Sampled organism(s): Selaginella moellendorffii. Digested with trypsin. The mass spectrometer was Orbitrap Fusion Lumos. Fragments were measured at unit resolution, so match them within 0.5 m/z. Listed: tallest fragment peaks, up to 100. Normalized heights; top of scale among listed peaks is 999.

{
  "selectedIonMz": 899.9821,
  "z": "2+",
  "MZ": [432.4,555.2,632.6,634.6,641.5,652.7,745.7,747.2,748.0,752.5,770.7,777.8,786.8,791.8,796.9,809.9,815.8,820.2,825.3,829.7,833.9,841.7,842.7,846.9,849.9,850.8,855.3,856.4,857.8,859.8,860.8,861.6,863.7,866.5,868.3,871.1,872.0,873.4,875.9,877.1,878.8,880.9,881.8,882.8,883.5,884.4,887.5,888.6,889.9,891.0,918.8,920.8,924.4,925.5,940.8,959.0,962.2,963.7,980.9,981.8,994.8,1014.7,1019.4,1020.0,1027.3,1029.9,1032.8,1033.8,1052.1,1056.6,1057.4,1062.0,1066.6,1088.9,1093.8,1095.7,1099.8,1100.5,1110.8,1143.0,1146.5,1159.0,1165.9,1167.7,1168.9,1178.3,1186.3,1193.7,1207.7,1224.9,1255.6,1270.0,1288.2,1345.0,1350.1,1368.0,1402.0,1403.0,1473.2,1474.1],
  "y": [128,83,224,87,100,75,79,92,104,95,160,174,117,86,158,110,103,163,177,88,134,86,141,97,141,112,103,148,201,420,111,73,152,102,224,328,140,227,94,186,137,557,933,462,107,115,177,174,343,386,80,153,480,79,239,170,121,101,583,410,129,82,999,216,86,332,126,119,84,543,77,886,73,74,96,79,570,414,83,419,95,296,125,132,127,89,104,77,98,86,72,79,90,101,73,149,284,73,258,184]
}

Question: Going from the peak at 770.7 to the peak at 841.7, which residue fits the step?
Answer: Spacing 71.0 -> alanine (A), residue mass 71.0.

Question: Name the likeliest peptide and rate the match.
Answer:
1. GVAVAGGEEAVNLTVDVAK: 99%

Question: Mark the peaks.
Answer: 432.4 = y4, 632.6 = y6, 745.7 = y7, 859.8 = y8, 959.0 = y9, 1029.9 = y10, 1159.0 = y11, 1345.0 = y13, 1402.0 = y14, 786.8 = y16^2, 641.5 = b8, 770.7 = b9, 841.7 = b10, 1368.0 = b15, 842.7 = y8-NH3, 1270.0 = y12-H2O, 1350.1 = b15-H2O, 940.8 = b11 or y9-H2O, 891.0 = p-H2O^2, 860.8 = y8 isotope, 1403.0 = y14 isotope